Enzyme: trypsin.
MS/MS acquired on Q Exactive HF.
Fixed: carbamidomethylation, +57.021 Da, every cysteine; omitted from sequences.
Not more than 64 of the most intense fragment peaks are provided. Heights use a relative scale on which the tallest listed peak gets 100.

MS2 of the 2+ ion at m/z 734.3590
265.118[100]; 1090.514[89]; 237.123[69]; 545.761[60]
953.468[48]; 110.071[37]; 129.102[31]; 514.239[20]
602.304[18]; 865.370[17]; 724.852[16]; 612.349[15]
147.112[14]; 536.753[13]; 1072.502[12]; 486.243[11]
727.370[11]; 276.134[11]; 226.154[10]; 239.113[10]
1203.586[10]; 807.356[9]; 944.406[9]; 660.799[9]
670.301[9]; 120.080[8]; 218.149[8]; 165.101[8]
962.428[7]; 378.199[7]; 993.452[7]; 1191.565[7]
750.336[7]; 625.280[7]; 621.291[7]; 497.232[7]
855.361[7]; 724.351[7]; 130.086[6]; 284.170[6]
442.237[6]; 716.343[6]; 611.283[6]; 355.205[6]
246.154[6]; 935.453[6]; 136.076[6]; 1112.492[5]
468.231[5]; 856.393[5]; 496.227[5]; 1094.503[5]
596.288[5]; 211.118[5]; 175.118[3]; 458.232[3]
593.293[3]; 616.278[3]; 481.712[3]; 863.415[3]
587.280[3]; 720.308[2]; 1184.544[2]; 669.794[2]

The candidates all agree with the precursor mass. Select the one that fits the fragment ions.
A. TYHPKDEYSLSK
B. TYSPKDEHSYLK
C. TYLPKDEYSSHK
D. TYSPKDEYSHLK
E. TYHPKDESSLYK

TYLPKDEYSSHK, labeled C.

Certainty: 99%
Assignments: 110.071 -> Imm-H; 129.102 -> y1-H2O; 130.086 -> y1-NH3; 136.076 -> Imm-Y; 147.112 -> y1; 226.154 -> int(PK); 237.123 -> a2; 265.118 -> b2; 284.170 -> y2; 378.199 -> b3; 458.232 -> y4; 497.232 -> y8++; 536.753 -> y9-H2O++; 545.761 -> y9++; 593.293 -> y10-H2O++; 602.304 -> y10++; 621.291 -> y5; 750.336 -> y6; 865.370 -> y7; 993.452 -> y8; 1072.502 -> y9-H2O; 1090.514 -> y9; 1184.544 -> b10; 1203.586 -> y10